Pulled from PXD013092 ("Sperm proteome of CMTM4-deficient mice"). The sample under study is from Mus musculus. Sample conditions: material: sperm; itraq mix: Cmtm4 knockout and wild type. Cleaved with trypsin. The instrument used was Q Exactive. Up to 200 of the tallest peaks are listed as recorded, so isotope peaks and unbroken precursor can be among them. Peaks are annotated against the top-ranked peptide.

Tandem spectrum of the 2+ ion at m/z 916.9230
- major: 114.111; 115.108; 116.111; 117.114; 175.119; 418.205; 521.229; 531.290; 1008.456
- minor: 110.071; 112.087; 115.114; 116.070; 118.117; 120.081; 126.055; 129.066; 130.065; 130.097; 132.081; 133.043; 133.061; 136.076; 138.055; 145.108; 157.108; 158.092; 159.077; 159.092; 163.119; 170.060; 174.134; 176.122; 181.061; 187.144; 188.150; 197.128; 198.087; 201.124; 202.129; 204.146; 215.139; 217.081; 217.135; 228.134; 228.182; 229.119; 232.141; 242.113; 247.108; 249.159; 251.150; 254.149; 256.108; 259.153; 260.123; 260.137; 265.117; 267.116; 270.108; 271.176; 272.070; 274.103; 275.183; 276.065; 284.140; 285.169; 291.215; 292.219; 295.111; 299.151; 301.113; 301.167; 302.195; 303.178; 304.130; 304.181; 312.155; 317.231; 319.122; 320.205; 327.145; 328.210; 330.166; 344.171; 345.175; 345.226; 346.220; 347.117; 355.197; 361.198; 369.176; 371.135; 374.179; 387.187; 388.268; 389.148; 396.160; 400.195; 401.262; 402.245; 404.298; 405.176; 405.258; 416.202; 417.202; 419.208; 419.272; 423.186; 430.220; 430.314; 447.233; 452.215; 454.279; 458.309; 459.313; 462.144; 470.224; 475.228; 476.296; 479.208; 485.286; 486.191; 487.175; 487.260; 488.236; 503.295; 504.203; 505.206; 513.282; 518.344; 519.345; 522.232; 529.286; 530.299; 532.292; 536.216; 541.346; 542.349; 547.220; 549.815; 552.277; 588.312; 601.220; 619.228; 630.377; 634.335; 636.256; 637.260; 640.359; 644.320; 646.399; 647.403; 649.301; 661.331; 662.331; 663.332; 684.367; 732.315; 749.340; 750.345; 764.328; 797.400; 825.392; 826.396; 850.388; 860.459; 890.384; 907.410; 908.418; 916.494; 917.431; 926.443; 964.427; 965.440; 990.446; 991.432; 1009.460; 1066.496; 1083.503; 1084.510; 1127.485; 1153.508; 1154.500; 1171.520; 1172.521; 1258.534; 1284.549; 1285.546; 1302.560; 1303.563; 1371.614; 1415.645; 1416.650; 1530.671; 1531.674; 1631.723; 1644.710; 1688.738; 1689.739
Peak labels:
175.119  y1+
361.198  y2+
521.229  y3+
636.256  y4+
749.340  y5+
850.388  y6+
907.410  y7+
1008.456  y8+
1171.520  y9+
1302.560  y10+
1415.645  y11+
1530.671  y12+
1631.723  y13+
202.129  b1+
303.178  b2+
418.205  b3+
531.290  b4+
662.331  b5+
825.392  b6+
926.443  b7+
1084.510  b9+
157.108  y1-H2O+
158.092  y1-NH3+
344.171  y2-NH3+
504.203  y3-NH3+
619.228  y4-NH3+
732.315  y5-NH3+
890.384  y7-NH3+
990.446  y8-H2O+
991.432  y8-NH3+
1153.508  y9-H2O+
1154.500  y9-NH3+
1284.549  y10-H2O+
285.169  b2-H2O+
400.195  b3-H2O+
513.282  b4-H2O+
644.320  b5-H2O+
1066.496  b9-H2O+
174.134  a1+
275.183  a2+
503.295  a4+
634.335  a5+
797.400  a6+
159.077  int. TG
187.144  int. TL-CO
197.128  int. TL-H2O
201.124  int. DI-CO
215.139  int. TL
217.081  int. TD
229.119  int. DI
242.113  int. TGT-H2O
247.108  int. YT-H2O
260.123  int. TGT
265.117  int. YT
267.116  int. MY-CO
276.065  int. DC[+57.0215]
295.111  int. MY
312.155  int. TDI-H2O
319.122  int. C[+57.0215]W-CO
330.166  int. TDI
347.117  int. C[+57.0215]W
387.187  int. GTLD
389.148  int. LDC[+57.0215]
396.160  int. MYT
423.186  int. YTGT
462.144  int. DC[+57.0215]W
112.087  imm R-NH3
133.043  imm C(cam)
136.076  imm Y
159.092  imm W
145.108  cleaved tag
114.111  reporter
115.108  reporter
115.114  reporter
116.111  reporter
117.114  reporter
118.117  reporter isotope
176.122  y1+ isotope
304.181  b2+ isotope
345.175  y2-NH3+ isotope
419.208  b3+ isotope
505.206  y3-NH3+ isotope
522.232  y3+ isotope
532.292  b4+ isotope
637.260  y4+ isotope
663.332  b5+ isotope
750.345  y5+ isotope
826.396  b6+ isotope
908.418  y7+ isotope
1009.460  y8+ isotope
1172.521  y9+ isotope
1285.546  y10-H2O+ isotope
1303.563  y10+ isotope
1416.650  y11+ isotope
1531.674  y12+ isotope
Possible sequences:
  [+144.1021]-GTDIMYTGTLDC[+57.0215]WR (very high)
Modified residues: an iTRAQ 4-plex tag on the N-terminus and carbamidomethylation on C12
Calculated monoisotopic mass: 1831.8355 Da
Intensity explained: 80%
Source protein: ADP/ATP translocase 2 (Slc25a5, P51881)
Organism: Mus musculus
Order taken from the database: none